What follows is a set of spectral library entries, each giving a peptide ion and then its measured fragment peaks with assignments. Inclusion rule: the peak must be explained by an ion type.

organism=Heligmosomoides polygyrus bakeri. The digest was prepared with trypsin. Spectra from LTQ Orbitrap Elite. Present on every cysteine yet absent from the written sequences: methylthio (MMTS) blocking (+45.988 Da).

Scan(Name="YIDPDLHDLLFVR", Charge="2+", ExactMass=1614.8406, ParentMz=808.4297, msms=[
    (136.075, 159, "Imm-Y"),
    (175.119, 59, "y1"),
    (213.088, 46, "int(DP)"),
    (249.159, 304, "a2"),
    (274.187, 21, "y2"),
    (277.154, 87, "b2"),
    (326.171, 28, "int(IDP)"),
    (328.114, 58, "int(DPD)"),
    (392.182, 111, "b3"),
    (421.256, 50, "y3"),
    (441.198, 19, "int(IDPD)"),
    (450.259, 56, "y7^2"),
    (463.229, 17, "int(PDLH)"),
    (506.802, 107, "y8^2"),
    (534.341, 33, "y4"),
    (564.312, 47, "y9^2"),
    (578.257, 27, "int(PDLHD)"),
    (603.836, 25, "y10-H2O^2"),
    (612.840, 999, "y10^2"),
    (647.425, 72, "y5"),
    (661.348, 32, "y11-H2O^2"),
    (670.354, 375, "y11^2"),
    (717.348, 24, "b6"),
    (726.898, 58, "y12^2"),
    (762.451, 116, "y6"),
    (854.406, 18, "b7"),
    (899.510, 180, "y7"),
    (1012.595, 64, "y8"),
    (1127.621, 38, "y9"),
    (1224.673, 210, "y10"),
    (1339.701, 150, "y11")
])
ID confidence: very high, 99%

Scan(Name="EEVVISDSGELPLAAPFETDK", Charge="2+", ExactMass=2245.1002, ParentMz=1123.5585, msms=[
    (259.093, 371, "b2"),
    (340.151, 232, "b3-H2O"),
    (358.161, 821, "b3"),
    (363.188, 106, "y3"),
    (429.235, 102, "a4"),
    (439.220, 209, "b4-H2O"),
    (457.230, 626, "b4"),
    (492.231, 60, "y4"),
    (552.302, 85, "b5-H2O"),
    (570.310, 211, "b5"),
    (657.348, 50, "b6"),
    (736.353, 999, "y6"),
    (807.390, 365, "y7"),
    (878.427, 176, "y8"),
    (991.509, 47, "y9"),
    (1045.470, 161, "b10"),
    (1088.564, 881, "y10"),
    (1158.556, 79, "b11"),
    (1201.649, 182, "y11"),
    (1330.693, 50, "y12"),
    (1387.713, 149, "y13"),
    (1474.746, 133, "y14"),
    (1589.773, 106, "y15"),
    (1676.803, 333, "y16"),
    (1789.887, 152, "y17")
])
ID confidence: very high, 99%